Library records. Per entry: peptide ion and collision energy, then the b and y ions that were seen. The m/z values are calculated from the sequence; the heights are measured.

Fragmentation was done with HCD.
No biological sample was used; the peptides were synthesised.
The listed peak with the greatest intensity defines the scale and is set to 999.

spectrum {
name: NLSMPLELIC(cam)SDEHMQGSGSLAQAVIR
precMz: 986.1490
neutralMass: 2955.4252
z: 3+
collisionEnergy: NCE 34
#Mass|I(rel)|Annotation
1945.885|193|y18
1785.855|107|y17
1698.823|56|y16
1583.796|158|y15
1454.753|243|y14
1365.156|110|y25^2+
1321.640|102|y24^2+
1317.694|433|y13
1256.120|870|y23^2+
1207.594|93|y22^2+
1186.654|515|y12
1151.052|176|y21^2+
1086.530|322|y20^2+
1058.595|619|y11
1029.988|242|y19^2+
1001.574|144|y10
973.446|294|y18^2+
914.542|151|y9
893.431|88|y17^2+
857.520|83|y8
849.915|25|y16^2+
792.402|53|y15^2+
785.386|21|b7
770.488|57|y7
727.880|112|y14^2+
657.404|172|y6
586.367|121|y5
458.309|122|y4
446.207|29|b4
387.271|82|y3
315.166|387|b3
288.203|183|y2
228.134|999|b2
175.119|313|y1
}

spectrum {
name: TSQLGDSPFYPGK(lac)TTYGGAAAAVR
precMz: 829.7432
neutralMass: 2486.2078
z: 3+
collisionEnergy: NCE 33
#Mass|I(rel)|Annotation
1554.791|24|y15
1391.728|330|y14
1294.675|114|y13
1237.654|44|y12
1107.521|24|b22^2+
1096.495|146|b10
1037.537|570|y11
943.476|15|y18^2+
936.490|480|y10
933.431|82|b9
899.960|16|y17^2+
835.442|629|y9
786.363|21|b8
777.899|93|y15^2+
696.367|419|y14^2+
689.310|81|b7
672.379|999|y8
615.357|249|y7
602.278|21|b6
558.336|85|y6
487.299|108|y5
487.251|20|b5
430.230|85|b4
418.225|18|y9^2+
416.262|102|y4
345.224|67|y3
317.146|117|b3
274.187|50|y2
189.087|14|b2
175.119|199|y1
}

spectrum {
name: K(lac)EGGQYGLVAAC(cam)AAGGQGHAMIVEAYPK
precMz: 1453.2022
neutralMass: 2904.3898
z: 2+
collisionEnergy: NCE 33
#Mass|I(rel)|Annotation
1457.721|248|y14
1075.542|251|b10
1004.505|246|b9
607.309|233|y5
572.267|349|b5
407.229|375|y3
244.166|999|y2
147.113|191|y1
}

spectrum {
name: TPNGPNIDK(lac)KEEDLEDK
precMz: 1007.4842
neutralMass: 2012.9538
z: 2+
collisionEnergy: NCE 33
#Mass|I(rel)|Annotation
1815.861|212|y15
1752.829|55|b15
1701.818|293|y14
1644.796|339|y13
1623.786|88|b14
1547.744|124|y12
1510.702|167|b13
1433.701|255|y11
1395.675|92|b12
1320.617|821|y10
1266.632|113|b11
1205.590|816|y9
1137.590|95|b10
1009.495|146|b9
1005.474|449|y8
956.960|650|y16^2+
934.431|200|b16^2+
908.434|403|y15^2+
877.379|463|y7
876.918|84|b15^2+
851.413|828|y14^2+
822.902|339|y13^2+
812.397|89|b14^2+
809.379|316|b8
755.855|128|b13^2+
748.336|330|y6
717.354|52|y11^2+
698.341|98|b12^2+
694.352|163|b7
633.820|70|b11^2+
619.293|373|y5
581.268|138|b6
504.266|680|y4
391.182|431|y3
370.172|370|b4
313.151|100|b3
262.140|999|y2
199.108|404|b2
147.113|255|y1
}

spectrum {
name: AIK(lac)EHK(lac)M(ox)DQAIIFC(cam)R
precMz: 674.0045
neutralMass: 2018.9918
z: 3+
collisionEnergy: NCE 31
#Mass|I(rel)|Annotation
1369.660|131|y10
1312.620|131|b10
1241.583|49|b9
1169.544|69|y9
1113.525|85|b8
1022.509|9|y8
998.498|42|b7
907.482|30|y7
851.462|34|b6
843.432|9|b13^2+
708.386|52|y5
685.334|147|y10^2+
656.814|147|b10^2+
621.295|371|b9^2+
585.276|63|y9^2+
557.266|332|b8^2+
426.235|54|b6^2+
385.245|288|b3
185.128|599|b2
175.119|999|y1
}

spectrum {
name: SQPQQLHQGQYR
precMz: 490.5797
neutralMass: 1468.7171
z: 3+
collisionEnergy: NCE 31
#Mass|I(rel)|Annotation
1157.581|55|y9
1029.522|348|y8
901.464|112|y7
788.380|315|y6
651.321|350|y5
648.310|12|b11^2+
627.821|999|y10^2+
579.294|51|y9^2+
523.262|237|y4
515.265|20|y8^2+
474.238|8|b8^2+
466.241|11|y3
451.236|6|y7^2+
394.694|44|y6^2+
338.182|4|y2
216.098|465|b2
175.119|213|y1
}

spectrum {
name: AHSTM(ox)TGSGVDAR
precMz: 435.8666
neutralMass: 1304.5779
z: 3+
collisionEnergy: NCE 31
#Mass|I(rel)|Annotation
846.341|3|b9
789.320|8|b8
762.374|4|y8
702.288|13|b7
661.326|133|y7
604.305|458|y6
549.248|15|y11^2+
544.218|156|b5
517.273|431|y5
460.251|140|y4
397.183|128|b4
395.163|62|b8^2+
361.183|462|y3
331.167|54|y7^2+
302.656|38|y6^2+
272.613|89|b5^2+
246.156|999|y2
209.103|538|b2
175.119|658|y1
}

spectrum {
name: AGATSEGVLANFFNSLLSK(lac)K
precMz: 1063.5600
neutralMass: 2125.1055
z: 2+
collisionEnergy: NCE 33
#Mass|I(rel)|Annotation
1825.969|74|y16
1738.937|90|y15
1609.895|432|y14
1552.873|120|y13
1453.805|999|y12
1340.721|970|y11
1269.684|710|y10
1155.641|452|y9
1008.572|539|y8
971.479|38|b11
861.504|431|y7
857.436|43|b10
786.399|104|b9
747.461|449|y6
673.315|241|b8
660.429|237|y5
574.247|140|b7
547.345|663|y4
517.225|62|b6
434.261|949|y3
388.183|89|b5
347.229|455|y2
301.151|280|b4
200.103|248|b3
147.113|133|y1
129.066|97|b2
}